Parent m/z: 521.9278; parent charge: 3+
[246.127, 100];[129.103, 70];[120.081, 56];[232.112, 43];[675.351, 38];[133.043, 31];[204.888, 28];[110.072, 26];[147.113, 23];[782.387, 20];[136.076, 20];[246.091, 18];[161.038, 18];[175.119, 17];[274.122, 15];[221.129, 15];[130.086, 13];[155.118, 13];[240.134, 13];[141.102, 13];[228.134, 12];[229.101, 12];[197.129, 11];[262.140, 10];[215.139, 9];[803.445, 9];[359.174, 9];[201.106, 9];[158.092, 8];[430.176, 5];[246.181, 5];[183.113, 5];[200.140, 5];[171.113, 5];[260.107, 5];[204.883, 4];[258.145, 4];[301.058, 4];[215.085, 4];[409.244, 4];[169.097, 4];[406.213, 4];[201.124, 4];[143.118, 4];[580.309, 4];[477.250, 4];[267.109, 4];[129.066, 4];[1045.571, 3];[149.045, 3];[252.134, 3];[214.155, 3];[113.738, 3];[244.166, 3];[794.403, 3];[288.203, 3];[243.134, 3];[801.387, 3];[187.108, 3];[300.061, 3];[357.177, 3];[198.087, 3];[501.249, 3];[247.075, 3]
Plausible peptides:
  C[Carbamidomethyl]IMNLEKPTAC[Carbamidomethyl]VK, high, 99%
PTMs: carbamidomethylation on C1 and carbamidomethylation on C11
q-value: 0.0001
Observed mass: 1562.762 Da
Identified fragments:
129.103,y1-H2O
130.086,y1-NH3
133.043,a1
147.113,y1
246.127,a2
246.181,y2
274.122,b2
357.177,int NLE
359.174,int IMN
406.213,y3
430.176,int PTAC[Carbamidomethyl]
477.250,y4
580.309,y10 2+
675.351,y6
782.387,precursor 2+
803.445,y7
1045.571,y9

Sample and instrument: Proteolytic enzyme: trypsin. The instrument in this experiment was Q Exactive.